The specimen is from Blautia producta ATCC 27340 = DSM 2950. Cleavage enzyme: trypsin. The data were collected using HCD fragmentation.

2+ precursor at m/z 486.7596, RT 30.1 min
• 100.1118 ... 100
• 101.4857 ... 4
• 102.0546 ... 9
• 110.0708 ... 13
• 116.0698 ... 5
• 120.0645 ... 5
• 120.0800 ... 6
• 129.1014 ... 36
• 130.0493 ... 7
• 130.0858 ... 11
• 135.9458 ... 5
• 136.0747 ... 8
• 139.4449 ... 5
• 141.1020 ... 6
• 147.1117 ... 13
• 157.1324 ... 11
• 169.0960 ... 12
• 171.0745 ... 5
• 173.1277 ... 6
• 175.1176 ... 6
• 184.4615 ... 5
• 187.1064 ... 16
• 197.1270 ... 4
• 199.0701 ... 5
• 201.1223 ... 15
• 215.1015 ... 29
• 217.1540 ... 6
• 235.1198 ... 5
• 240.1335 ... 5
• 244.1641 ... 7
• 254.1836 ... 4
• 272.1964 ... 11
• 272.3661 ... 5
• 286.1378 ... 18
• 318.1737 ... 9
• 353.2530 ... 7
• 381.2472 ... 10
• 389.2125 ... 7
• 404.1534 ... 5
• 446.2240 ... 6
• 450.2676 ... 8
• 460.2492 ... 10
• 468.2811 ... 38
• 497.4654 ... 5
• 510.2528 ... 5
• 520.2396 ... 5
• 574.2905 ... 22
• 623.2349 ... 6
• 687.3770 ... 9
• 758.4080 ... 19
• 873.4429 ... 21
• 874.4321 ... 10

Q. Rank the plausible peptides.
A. VDALNAAGNK
Confidence: 99%
Other possibilities: none found

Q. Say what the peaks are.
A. 129.1014 -> y1-H2O, 130.0858 -> y1-NH3, 147.1117 -> y1, 187.1064 -> a2, 215.1015 -> b2, 286.1378 -> b3, 318.1737 -> y3, 389.2125 -> y4, 460.2492 -> y5, 574.2905 -> y6, 687.3770 -> y7, 758.4080 -> y8, 873.4429 -> y9